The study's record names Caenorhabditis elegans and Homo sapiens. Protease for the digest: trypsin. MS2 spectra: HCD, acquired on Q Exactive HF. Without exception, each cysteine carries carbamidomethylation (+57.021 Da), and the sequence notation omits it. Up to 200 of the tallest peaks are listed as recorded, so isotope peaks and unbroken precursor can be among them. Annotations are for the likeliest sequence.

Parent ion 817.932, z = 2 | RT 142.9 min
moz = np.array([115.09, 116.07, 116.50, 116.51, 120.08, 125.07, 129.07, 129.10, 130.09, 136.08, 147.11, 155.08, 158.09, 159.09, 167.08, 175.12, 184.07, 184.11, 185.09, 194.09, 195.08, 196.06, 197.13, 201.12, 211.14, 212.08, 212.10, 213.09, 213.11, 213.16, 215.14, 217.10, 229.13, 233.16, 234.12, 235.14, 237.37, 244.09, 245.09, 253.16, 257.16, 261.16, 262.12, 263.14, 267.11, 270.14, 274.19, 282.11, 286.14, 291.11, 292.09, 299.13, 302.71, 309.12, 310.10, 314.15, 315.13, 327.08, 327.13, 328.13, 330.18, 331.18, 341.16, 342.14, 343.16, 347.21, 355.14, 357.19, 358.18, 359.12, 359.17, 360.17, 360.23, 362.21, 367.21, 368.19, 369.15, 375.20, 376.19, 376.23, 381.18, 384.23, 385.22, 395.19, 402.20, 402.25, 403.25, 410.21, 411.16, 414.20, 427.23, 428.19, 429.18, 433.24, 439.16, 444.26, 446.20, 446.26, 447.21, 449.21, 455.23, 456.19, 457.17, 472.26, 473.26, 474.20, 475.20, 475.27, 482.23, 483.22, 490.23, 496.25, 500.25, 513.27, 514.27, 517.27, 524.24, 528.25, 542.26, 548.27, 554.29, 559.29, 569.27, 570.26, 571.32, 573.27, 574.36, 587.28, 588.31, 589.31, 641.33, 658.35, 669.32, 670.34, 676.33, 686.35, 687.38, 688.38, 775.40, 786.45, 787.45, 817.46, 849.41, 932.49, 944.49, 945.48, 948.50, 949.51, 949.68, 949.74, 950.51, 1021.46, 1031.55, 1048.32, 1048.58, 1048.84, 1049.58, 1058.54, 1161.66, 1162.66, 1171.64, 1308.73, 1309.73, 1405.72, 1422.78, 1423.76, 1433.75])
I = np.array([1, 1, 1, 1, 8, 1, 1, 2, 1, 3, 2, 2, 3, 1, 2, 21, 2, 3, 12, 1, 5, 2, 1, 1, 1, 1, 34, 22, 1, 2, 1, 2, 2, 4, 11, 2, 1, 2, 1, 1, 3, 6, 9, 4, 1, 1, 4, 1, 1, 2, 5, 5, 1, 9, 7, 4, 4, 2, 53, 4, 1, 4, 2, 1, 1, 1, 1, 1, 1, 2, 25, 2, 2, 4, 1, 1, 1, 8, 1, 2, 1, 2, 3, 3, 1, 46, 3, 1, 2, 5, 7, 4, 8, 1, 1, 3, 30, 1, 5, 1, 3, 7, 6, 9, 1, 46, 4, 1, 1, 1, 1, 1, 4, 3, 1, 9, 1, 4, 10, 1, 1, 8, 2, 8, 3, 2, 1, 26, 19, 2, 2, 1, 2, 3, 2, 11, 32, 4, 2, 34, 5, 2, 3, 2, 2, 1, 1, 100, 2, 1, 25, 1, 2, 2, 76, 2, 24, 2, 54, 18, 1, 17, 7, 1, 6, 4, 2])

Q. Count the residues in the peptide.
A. It contains 14 residues.

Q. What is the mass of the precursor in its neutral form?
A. 1633.849 Da, obtained as 2 × (m/z − 1.00728).

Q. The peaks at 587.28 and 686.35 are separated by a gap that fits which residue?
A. Subtraction gives 99.07, which matches the residue mass of valine (V) (99.07).

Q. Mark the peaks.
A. 120.08 is immonium F, 136.08 is immonium Y, 158.09 is y1-17, 175.12 is y1, 184.11 is int PN-28, 185.09 is a2, 195.08 is b2-18, 212.10 is int PN, 213.09 is b2, 213.11 is int PN+i, 213.16 is int LV, 233.16 is int FL-28, 234.12 is int NF-28, 235.14 is int VY-28, 244.09 is int DQ, 257.16 is y2-17, 261.16 is int FL, 262.12 is int NF, 263.14 is int VY, 274.19 is y2, 286.14 is int VAD, 299.13 is a3, 309.12 is b3-18, 310.10 is b3-17, 315.13 is int ADQ, 327.13 is b3, 328.13 is b3+i, 343.16 is int DQV, 359.17 is int PNF, 360.17 is int PNF+i, 360.23 is int FLV, 362.21 is int VYV, 375.20 is int NFL, 376.23 is int LVY, 384.23 is y3-18, 385.22 is y3-17, 402.25 is y3, 403.25 is y3+i, 414.20 is int VADQ, 446.20 is a4, 447.21 is a4+i, 456.19 is b4-18, 457.17 is b4-17, 472.26 is int PNFL, 474.20 is b4, 475.20 is b4+i, 500.25 is y4-17, 517.27 is y4, 559.29 is a5, 569.27 is b5-18, 570.26 is b5-17, 587.28 is b5, 588.31 is y5, 589.31 is y5+i, 658.35 is a6, 669.32 is b6-17, 686.35 is b6, 687.38 is y6, 688.38 is y6+i, 786.45 is y7, 787.45 is y7+i, 849.41 is b7, 932.49 is y8-17, 949.51 is y8, 950.51 is y8+i, 1031.55 is y9-17, 1048.58 is y9, 1049.58 is y9+i, 1161.66 is y10, 1162.66 is y10+i, 1308.73 is y11, 1309.73 is y11+i, 1422.78 is y12

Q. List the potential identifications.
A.
* DPNFLVYVVADQVR (99%)

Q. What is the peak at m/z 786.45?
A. The ion y7 gives the peak at m/z 786.45; it corresponds to the last 7 residues (VVADQVR), charge 1+.

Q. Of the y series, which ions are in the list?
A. y1, y2, y3, y4, y5, y6, y7, y8, y9, y10, y11 and y12.

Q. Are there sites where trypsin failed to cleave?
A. The peptide contains none.

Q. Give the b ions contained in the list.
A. b2, b3, b4, b5, b6 and b7.